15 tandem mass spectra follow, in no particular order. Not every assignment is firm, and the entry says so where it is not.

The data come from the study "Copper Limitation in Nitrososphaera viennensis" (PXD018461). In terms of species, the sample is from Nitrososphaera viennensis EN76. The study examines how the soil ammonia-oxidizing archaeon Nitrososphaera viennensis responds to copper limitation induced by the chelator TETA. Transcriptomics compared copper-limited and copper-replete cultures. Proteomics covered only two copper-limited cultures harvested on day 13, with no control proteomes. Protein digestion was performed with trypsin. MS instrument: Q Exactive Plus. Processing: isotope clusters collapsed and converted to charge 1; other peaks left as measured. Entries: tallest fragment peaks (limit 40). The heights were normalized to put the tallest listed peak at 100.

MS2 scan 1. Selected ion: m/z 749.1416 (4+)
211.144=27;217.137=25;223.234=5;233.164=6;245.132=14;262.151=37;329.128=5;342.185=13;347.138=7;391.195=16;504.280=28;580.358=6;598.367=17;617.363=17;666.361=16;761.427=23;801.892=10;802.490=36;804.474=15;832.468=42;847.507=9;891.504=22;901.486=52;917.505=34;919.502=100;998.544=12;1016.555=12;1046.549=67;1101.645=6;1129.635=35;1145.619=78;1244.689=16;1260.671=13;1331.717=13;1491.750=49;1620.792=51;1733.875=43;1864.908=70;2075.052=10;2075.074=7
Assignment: LRNLTYASPIMLEC[+57.0215]SVVEDGKILESR
Match probability: 0.99
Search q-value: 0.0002
Protein: DNA-directed RNA polymerase subunit beta (rpoB, A0A060HG39)
Residues: 55-80
Observed mass: 2992.537 Da
Marked peaks: 211.144: internal PI | 217.137: internal IM-CO | 245.132: internal IM | 262.151: y2 | 329.128: internal C[+57.0215]SV-H2O | 342.185: internal PIM | 347.138: internal C[+57.0215]SV | 391.195: y3 | 504.280: y4 | 580.358: b5-H2O | 598.367: b5 | 617.363: y5 | 666.361: y12++ | 761.427: b6 | 801.892: y14-H2O++ | 804.474: a7 | 832.468: b7 | 891.504: a8 | 901.486: b8-H2O | 917.505: y8 | 919.502: b8 | 998.544: b9-H2O | 1016.555: b9 | 1046.549: y9 | 1101.645: a10 | 1129.635: b10 | 1145.619: y10 | 1244.689: y11 | 1260.671: b11 | 1331.717: y12 | 1491.750: y13 | 1620.792: y14 | 1733.875: y15 | 1864.908: y16 | 2075.052: y18

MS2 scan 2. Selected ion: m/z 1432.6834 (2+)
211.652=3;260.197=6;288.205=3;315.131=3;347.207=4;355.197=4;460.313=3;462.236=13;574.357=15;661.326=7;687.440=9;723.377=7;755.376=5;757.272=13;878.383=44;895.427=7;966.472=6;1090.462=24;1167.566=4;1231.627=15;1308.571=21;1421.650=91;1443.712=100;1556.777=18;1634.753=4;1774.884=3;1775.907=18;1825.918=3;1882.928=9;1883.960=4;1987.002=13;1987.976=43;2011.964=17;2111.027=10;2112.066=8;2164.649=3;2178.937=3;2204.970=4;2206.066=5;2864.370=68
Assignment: KFADQAGC[+57.0215]PDAFLPDNWEDINSILK
Match probability: 0.99
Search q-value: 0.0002
Protein: Ferritin, Dps family protein (dps3, A0A060HM71)
Residues: 100-124
Observed mass: 2863.352 Da
Marked peaks: 260.197: y2 | 315.131: internal ADQ | 347.207: b3 | 460.313: y4 | 462.236: b4 | 574.357: y5 | 661.326: b6 | 687.440: y6 | 878.383: b8 | 1090.462: b10 | 1231.627: y10 | 1308.571: b12 | 1421.650: b13 | 1443.712: y12 | 1774.884: y15 | 1987.002: y17 | 2864.370: precursor

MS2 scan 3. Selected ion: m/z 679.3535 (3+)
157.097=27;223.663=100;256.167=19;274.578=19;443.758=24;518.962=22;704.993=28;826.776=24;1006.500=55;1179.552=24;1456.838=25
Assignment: GVVADITNFIFQNGGNIEK
Match probability: 0.60
Competing matches: something else 0.40
Observed mass: 2035.039 Da
Marked peaks: 157.097: b2 | 256.167: b3 | 1006.500: y9

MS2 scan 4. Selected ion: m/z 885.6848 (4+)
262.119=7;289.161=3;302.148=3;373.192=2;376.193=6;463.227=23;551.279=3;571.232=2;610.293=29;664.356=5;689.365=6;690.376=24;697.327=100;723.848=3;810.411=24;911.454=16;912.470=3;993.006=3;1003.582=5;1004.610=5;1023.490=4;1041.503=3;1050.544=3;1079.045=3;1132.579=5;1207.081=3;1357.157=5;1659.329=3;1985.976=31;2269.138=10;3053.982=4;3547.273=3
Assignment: WGVAHIFSSYNNTLVHITDLSGSETISFSSGGR
Match probability: 0.90
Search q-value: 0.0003
Protein: Small ribosomal subunit protein uS11 (rps11p, A0A060HQE8)
Residues: 12-44
Observed mass: 3538.710 Da
Marked peaks: 289.161: y3 | 376.193: y4 | 463.227: y5 | 551.279: b5 | 610.293: y6 | 664.356: b6 | 697.327: y7 | 810.411: y8 | 911.454: y9 | 1357.157: b25-NH3++ | 2269.138: b20

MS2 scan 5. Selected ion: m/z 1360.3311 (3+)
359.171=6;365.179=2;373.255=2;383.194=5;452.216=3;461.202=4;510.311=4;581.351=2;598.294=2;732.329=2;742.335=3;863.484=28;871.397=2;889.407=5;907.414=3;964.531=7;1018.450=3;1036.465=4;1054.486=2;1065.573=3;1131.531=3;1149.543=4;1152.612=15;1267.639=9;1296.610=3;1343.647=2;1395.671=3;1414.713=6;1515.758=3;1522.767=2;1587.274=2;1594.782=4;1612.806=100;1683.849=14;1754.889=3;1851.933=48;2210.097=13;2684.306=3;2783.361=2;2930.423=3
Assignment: EIGTSSGQFELFVTTANSPFNPAAPTFDSTTPANAHVVR
Match probability: 0.99
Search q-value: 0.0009
Protein: Uncharacterized protein (NVIE_016740, A0A060HS03)
Residues: 102-140
Observed mass: 4077.971 Da
Marked peaks: 359.171: internal PFN | 373.255: y3 | 383.194: b4-H2O | 461.202: internal PTFD | 510.311: y4 | 581.351: y5 | 598.294: internal PFNPAA | 742.335: b8-H2O | 863.484: y8 | 889.407: b9-H2O | 907.414: b9 | 964.531: y9 | 1018.450: b10-H2O | 1036.465: b10 | 1065.573: y10 | 1131.531: b11-H2O | 1149.543: b11 | 1152.612: y11 | 1267.639: y12 | 1296.610: b12 | 1395.671: b13 | 1414.713: y13 | 1515.758: y14 | 1594.782: y15-H2O | 1612.806: y15 | 1683.849: y16 | 1754.889: y17 | 1851.933: y18 | 2210.097: y21 | 2684.306: y26 | 2783.361: y27 | 2930.423: y28

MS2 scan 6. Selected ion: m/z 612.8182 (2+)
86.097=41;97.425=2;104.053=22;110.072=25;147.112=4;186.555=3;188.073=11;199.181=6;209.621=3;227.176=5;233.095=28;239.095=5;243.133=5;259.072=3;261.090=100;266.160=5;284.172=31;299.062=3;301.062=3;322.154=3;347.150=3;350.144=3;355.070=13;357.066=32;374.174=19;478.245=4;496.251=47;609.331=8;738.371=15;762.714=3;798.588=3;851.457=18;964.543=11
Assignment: MEILEIPDHK
Match probability: 0.99
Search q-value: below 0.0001
Protein: CTP synthase (pyrG, A0A060HNG8)
Residues: 501-510
Observed mass: 1223.622 Da
Marked peaks: 86.097: imm(L/I) | 104.053: imm(M) | 110.072: imm(H) | 147.112: y1 | 199.181: internal IL-CO | 227.176: internal IL | 233.095: a2 | 243.133: internal EI | 261.090: b2 | 266.160: y2-H2O | 284.172: y2 | 350.144: internal PDH | 374.174: b3 | 478.245: y4-H2O | 496.251: y4 | 609.331: y5 | 738.371: y6 | 851.457: y7 | 964.543: y8

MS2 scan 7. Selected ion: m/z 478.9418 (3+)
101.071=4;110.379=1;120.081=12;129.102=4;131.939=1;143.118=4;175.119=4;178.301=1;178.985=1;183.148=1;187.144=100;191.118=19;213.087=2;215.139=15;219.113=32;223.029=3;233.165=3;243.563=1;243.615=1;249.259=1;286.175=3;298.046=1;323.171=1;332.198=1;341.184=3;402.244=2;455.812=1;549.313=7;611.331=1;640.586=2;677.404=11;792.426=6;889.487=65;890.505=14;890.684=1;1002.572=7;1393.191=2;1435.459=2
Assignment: TLAFLPDKFVQR
Match probability: 0.99
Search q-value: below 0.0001
Protein: Putative Transcriptional regulator (NVIE_014200, A0A060HK38)
Residues: 100-111
Observed mass: 1433.804 Da
Marked peaks: 101.071: imm(Q) | 120.081: imm(F) | 175.119: y1 | 187.144: a2 | 191.118: internal AF-CO | 213.087: internal PD | 215.139: b2 | 219.113: internal AF | 286.175: b3 | 332.198: internal LAF | 341.184: internal PDK | 402.244: y3 | 549.313: y4 | 677.404: y5 | 889.487: y7 | 1002.572: y8

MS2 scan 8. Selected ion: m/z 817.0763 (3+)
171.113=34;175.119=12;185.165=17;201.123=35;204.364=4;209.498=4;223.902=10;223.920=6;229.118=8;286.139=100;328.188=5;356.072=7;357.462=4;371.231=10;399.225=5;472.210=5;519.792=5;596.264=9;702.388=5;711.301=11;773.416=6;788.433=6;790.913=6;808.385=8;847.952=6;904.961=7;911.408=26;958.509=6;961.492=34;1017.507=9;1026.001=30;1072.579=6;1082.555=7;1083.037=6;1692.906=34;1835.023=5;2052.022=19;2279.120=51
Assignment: GLDLENDIGDRVKLSIDEYER
Match probability: 0.90
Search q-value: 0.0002
Protein: Putative hydroxymethylglutaryl-CoA synthase (hcs, A0A060HLX3)
Residues: 409-429
Observed mass: 2448.207 Da
Marked peaks: 171.113: b2 | 175.119: y1 | 201.123: internal LS | 229.118: internal LD | 286.139: b3 | 371.231: a4 | 399.225: b4 | 596.264: y4 | 711.301: y5 | 911.408: y7 | 961.492: y16++ | 1017.507: y17-NH3++ | 1026.001: y17++ | 1082.555: y18++ | 1692.906: y14 | 2279.120: y19

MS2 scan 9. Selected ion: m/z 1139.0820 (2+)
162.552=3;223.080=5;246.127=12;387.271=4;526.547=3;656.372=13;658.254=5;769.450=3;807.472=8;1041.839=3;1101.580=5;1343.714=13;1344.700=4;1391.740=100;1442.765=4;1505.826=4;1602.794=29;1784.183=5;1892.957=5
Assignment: GAASVSANDIPGAMIDYAVSLVR
Match probability: 0.60
Competing matches: something else 0.40
Observed mass: 2276.149 Da
Marked peaks: 387.271: y3 | 807.472: y7 | 1101.580: y22-H2O++ | 1391.740: y13 | 1602.794: y15-NH3

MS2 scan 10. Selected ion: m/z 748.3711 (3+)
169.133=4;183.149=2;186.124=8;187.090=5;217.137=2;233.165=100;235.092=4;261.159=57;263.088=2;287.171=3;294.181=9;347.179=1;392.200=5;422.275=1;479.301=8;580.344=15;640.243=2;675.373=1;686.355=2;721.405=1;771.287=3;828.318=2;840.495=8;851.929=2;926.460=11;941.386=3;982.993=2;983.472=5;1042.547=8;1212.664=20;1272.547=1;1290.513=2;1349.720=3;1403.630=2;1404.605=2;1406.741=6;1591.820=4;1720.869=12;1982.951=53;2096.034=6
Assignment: FLMMENAGHGISDFITGKFK
Match probability: 0.99
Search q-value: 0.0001
Protein: NAD(P)H-hydrate epimerase (nnrE, A0A060HGH1)
Residues: 32-51
Observed mass: 2242.091 Da
Marked peaks: 186.124: internal GK | 233.165: a2 | 235.092: internal MM-CO | 261.159: b2 | 263.088: internal MM | 287.171: internal TGK | 294.181: y2 | 392.200: b3 | 422.275: y3 | 479.301: y4 | 580.344: y5 | 675.373: y12++ | 840.495: y7 | 851.929: y16-H2O++ | 926.460: y17++ | 983.472: y18-NH3++ | 1042.547: y9 | 1212.664: y11 | 1349.720: y12 | 1403.630: b13 | 1406.741: y13 | 1591.820: y15 | 1720.869: y16 | 1982.951: y18 | 2096.034: y19

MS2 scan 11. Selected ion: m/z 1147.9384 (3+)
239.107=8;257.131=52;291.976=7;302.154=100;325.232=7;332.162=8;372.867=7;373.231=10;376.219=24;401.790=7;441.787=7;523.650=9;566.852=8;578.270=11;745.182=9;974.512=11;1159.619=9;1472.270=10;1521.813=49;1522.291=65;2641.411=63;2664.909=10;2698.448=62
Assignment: VAMVTNGAGPIIAAIDNFERLGLQVAELSDQTK
Match probability: 0.60
Competing matches: something else 0.40
Observed mass: 3440.793 Da
Marked peaks: 302.154: b3 | 332.162: internal MVT | 376.219: y3 | 974.512: y17++ | 2641.411: y24 | 2698.448: y25

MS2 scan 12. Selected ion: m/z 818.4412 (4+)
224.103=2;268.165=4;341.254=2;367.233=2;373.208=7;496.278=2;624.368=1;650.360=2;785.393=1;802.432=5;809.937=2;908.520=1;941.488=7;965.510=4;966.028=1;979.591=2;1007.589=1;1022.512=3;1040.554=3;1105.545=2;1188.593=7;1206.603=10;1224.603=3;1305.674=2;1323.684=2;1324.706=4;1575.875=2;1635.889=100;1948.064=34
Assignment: KLVTASSDYGTTVPAVVEKGNLVGVQFHPEK
Match probability: 0.90
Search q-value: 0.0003
Protein: Imidazole glycerol phosphate synthase subunit HisH (hisH, A0A060HMA7)
Residues: 156-186
Observed mass: 3269.736 Da
Marked peaks: 268.165: internal VPA | 341.254: b3 | 367.233: internal VPAV | 373.208: y3 | 496.278: internal PAVVE | 624.368: internal PAVVEK | 785.393: y6 | 802.432: b8 | 941.488: y8 | 965.510: b9 | 966.028: y18-NH3++ | 1022.512: b10 | 1040.554: y9 | 1105.545: b11-H2O | 1206.603: b12-H2O | 1224.603: b12 | 1305.674: b13-H2O | 1323.684: b13 | 1324.706: y12 | 1948.064: y18

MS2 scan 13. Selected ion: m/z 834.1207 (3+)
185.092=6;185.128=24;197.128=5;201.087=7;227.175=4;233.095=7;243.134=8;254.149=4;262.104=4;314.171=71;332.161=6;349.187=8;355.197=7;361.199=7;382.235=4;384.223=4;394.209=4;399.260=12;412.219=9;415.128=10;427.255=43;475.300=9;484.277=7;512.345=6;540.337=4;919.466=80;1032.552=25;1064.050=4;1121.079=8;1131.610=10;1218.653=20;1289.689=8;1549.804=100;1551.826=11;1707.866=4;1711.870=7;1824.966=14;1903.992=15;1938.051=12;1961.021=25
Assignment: IAELIGPVSAPYASVIPMTDKTAR
Match probability: 0.99
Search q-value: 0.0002
Protein: Cyclic nucleotide-binding domain-containing protein (NVIE_006960, A0A060HE32)
Residues: 59-82
Observed mass: 2499.340 Da
Marked peaks: 185.128: b2 | 197.128: internal PV | 201.087: internal AE | 227.175: internal LI | 233.095: internal MT | 243.134: internal EL | 254.149: internal GPV | 314.171: b3 | 332.161: internal APY | 355.197: internal PVSA | 399.260: a4 | 427.255: b4 | 475.300: y4 | 512.345: a5 | 540.337: b5 | 919.466: y8 | 1032.552: y9 | 1131.610: y10 | 1218.653: y11 | 1289.689: y12 | 1549.804: y14 | 1707.866: y16 | 1903.992: y18 | 1961.021: y19

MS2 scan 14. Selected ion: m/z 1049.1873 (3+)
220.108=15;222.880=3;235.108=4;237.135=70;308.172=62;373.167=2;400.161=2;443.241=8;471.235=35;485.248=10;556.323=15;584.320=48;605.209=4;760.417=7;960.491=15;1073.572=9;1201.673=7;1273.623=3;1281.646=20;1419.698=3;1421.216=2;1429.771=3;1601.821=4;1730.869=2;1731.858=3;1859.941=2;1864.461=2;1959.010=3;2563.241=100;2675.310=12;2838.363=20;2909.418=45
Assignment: VHAYLPTC[+57.0215]MDVKEGDEVKIAEC[+57.0215]RPLSK
Match probability: 0.90
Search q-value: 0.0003
Protein: Small ribosomal subunit protein uS17 (rps17p, A0A060HH64)
Residues: 70-96
Observed mass: 3144.540 Da
Marked peaks: 235.108: internal AY | 237.135: b2 | 308.172: b3 | 443.241: a4 | 471.235: b4 | 485.248: internal HAYL | 556.323: a5 | 584.320: b5 | 605.209: internal PTC[+57.0215]MD | 760.417: y6 | 960.491: y8 | 1073.572: y9 | 1201.673: y10 | 1419.698: y24++ | 1429.771: y12 | 1601.821: y14 | 1730.869: y15 | 1731.858: y15 isotope | 2675.310: y23 | 2838.363: y24 | 2909.418: y25

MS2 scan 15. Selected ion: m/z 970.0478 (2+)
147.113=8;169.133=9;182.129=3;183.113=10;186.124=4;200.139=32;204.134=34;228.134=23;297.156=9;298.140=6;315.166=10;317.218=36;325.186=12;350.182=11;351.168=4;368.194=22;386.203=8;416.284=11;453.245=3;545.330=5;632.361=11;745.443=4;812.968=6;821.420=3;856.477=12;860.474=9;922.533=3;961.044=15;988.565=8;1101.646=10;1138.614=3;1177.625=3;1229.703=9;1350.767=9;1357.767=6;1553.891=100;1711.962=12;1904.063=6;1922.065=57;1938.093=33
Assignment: QVSAPVQQLKDISEVLGK
Match probability: 0.99
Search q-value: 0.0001
Protein: TPR repeat protein (NVIE_008090, A0A060HN84)
Residues: 272-289
Observed mass: 1938.081 Da
Marked peaks: 147.113: y1 | 186.124: y2-H2O | 200.139: a2 | 204.134: y2 | 228.134: b2 | 297.156: b3-H2O | 298.140: b3-NH3 | 315.166: b3 | 317.218: y3 | 325.186: internal PVQ | 368.194: b4-H2O | 386.203: b4 | 416.284: y4 | 453.245: internal PVQQ | 545.330: y5 | 632.361: y6 | 745.443: y7 | 812.968: y15++ | 821.420: b8-NH3 | 856.477: y16++ | 860.474: y8 | 961.044: precursor-H2O++ | 988.565: y9 | 1101.646: y10 | 1177.625: b11-NH3 | 1229.703: y11 | 1357.767: y12 | 1553.891: y14 | 1711.962: y16